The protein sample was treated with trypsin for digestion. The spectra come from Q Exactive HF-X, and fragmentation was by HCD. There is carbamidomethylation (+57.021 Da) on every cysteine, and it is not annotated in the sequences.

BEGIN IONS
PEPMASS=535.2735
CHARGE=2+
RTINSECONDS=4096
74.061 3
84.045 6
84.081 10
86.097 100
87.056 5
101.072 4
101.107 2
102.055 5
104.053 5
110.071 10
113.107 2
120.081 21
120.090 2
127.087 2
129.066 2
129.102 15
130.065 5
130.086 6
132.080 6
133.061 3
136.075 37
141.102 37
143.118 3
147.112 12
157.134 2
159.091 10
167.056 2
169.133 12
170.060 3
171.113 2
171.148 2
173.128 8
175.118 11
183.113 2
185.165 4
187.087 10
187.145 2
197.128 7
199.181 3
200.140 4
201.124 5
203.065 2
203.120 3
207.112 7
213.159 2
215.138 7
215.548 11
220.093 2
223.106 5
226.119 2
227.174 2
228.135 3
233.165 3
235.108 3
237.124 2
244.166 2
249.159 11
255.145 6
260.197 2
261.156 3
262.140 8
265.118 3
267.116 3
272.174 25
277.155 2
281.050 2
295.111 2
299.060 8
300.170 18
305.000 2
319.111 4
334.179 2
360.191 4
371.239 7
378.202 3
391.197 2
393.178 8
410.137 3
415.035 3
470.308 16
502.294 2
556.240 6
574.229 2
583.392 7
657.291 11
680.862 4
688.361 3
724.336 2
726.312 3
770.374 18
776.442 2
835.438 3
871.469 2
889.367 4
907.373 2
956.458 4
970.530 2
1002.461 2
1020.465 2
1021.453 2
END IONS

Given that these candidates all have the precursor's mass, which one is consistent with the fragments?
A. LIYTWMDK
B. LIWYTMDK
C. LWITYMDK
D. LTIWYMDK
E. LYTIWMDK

The answer is C. Matched b and y ions per candidate: 5 for A, 6 for B, 8 for C, 6 for D and 6 for E.

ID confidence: 99%
Peak annotations:
- 86.097: imm(L/I)
- 136.075: imm(Y)
- 272.174: a2
- 770.374: y6
- 300.170: b2
- 129.102: y1-18
- 147.112: y1
- 657.291: y5
- 159.091: imm(W)
- 84.081: imm(K-17)
- 262.140: y2
- 393.178: y3
- 215.138: internal IT
- 197.128: internal IT-18
- 130.086: y1-17
- 556.240: y4
- 104.053: imm(M)
- 956.458: y7
- 360.191: internal ITY-18
- 265.118: internal TY
- 267.116: internal YM-28
- 378.202: internal ITY
- 410.137: internal YMD
- 74.061: imm(T)
- 187.145: internal IT-28
- 295.111: internal YM
- 101.107: imm(K)
- 237.124: internal TY-28